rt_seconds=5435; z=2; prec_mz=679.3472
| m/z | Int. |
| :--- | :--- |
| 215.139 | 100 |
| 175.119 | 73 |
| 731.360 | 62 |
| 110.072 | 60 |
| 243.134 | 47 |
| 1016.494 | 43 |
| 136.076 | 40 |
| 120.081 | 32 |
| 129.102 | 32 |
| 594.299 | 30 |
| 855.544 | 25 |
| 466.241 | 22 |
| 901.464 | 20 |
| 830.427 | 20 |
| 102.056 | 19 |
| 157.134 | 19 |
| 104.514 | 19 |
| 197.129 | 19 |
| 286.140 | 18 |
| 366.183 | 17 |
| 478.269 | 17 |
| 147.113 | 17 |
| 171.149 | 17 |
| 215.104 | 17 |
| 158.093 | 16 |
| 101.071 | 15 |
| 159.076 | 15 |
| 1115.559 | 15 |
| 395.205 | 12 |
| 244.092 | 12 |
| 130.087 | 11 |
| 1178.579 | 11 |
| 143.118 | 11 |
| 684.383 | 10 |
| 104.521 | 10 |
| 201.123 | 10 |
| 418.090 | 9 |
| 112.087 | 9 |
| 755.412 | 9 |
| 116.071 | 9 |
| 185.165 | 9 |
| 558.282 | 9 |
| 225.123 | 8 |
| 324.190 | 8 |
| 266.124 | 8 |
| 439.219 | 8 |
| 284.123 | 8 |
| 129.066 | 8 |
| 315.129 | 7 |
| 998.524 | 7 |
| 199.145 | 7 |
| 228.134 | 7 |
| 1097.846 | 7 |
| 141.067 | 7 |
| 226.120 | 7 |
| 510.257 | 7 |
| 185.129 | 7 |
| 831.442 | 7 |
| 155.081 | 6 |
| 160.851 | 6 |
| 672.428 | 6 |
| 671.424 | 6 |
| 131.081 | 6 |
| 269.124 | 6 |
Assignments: [(175.12, "y1+ +R"), (395.21, "y3+ +GY"), (466.24, "y4+ +A"), (594.30, "y5+ +Q"), (731.36, "y6+ +H"), (366.18, "y6++"), (830.43, "y7+ +V"), (901.46, "y8+ +A"), (1016.49, "y9+ +D"), (1115.56, "y10+ +V"), (558.28, "y10++"), (243.13, "b2+ +EL"), (158.09, "y1-NH3+"), (225.12, "b2-H2O+"), (324.19, "b3-H2O+"), (439.22, "b4-H2O+"), (510.26, "b5-H2O+"), (102.06, "a1+"), (215.14, "a2+"), (129.07, "int AG"), (215.10, "int VD"), (266.12, "int HQ"), (286.14, "int VDA"), (101.07, "Imm-Q"), (110.07, "Imm-H"), (112.09, "Imm-R-NH3"), (136.08, "Imm-Y")]
Ranking:
#1 ELVDAVHQAGYR [0.99]
Chemical formula: C59H92N18O19
Calculated mass: 1356.6786 Da
Share of listed intensity explained: 62%
Bonds covered: 9 of 11
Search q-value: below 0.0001
Protein's organism: Bordetella bronchiseptica
Neutral mass: 1356.680 Da

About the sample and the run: Species: Bordetella bronchiseptica. Recorded for this sample: material: cells; medium: Stainer-Scholte medium. The digesting enzyme was trypsin. For these measurements the instrument was Q Exactive.